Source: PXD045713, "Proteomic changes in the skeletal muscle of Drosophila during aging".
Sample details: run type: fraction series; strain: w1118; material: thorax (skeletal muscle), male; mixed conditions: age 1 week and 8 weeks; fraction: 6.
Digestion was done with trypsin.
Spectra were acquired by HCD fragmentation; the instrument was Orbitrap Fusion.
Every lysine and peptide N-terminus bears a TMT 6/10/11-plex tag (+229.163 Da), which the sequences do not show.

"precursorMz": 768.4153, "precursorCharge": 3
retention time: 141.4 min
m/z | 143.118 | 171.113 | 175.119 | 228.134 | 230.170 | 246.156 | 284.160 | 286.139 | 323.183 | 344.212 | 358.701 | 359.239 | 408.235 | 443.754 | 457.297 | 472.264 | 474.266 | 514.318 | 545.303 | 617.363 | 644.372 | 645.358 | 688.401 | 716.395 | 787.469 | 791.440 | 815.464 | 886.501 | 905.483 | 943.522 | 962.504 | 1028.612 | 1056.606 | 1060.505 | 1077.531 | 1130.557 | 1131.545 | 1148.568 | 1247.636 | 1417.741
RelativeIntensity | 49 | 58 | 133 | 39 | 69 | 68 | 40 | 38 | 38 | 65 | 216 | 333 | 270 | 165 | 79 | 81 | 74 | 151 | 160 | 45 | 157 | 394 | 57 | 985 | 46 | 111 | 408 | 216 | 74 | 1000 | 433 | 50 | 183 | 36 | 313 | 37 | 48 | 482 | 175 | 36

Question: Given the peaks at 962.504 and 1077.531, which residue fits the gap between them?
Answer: With a residue mass of 115.027, aspartate (D) matches the gap of 115.027.

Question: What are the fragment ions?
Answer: 175.12: y1 +R; 246.16: y2 +A; 359.24: y3 +I; 474.27: y4 +D; 545.30: y5 +A; 644.37: y6 +V; 791.44: y7 +F; 905.48: y8 +N; 962.50: y9 +G; 1077.53: y10 +D; 1148.57: y11 +A; 1247.64: y12 +V; 1417.74: y14 +GL; 344.21: b1 +N; 457.30: b2 +I; 514.32: b3 +G; 645.36: b4 +M; 716.40: b5 +A; 815.46: b6 +V; 886.50: b7 +A; 943.52: b8 +G; 1056.61: b9 +L; 1060.51: y10-NH3; 1130.56: y11-H2O; 1131.55: y11-NH3; 617.36: a4; 688.40: a5; 787.47: a6; 1028.61: a9; 143.12: internal IG-CO; 171.11: internal IG; 228.13: internal VAG; 286.14: internal VAD; 230.17: tag ion

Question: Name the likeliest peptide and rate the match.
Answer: NIGMAVAGLVADGNFVADIAR
Match confidence: 99%

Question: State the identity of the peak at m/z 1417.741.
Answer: The annotation at m/z 1417.741 is y14, which stands for the last 14 residues (GLVADGNFVADIAR), charge 1+.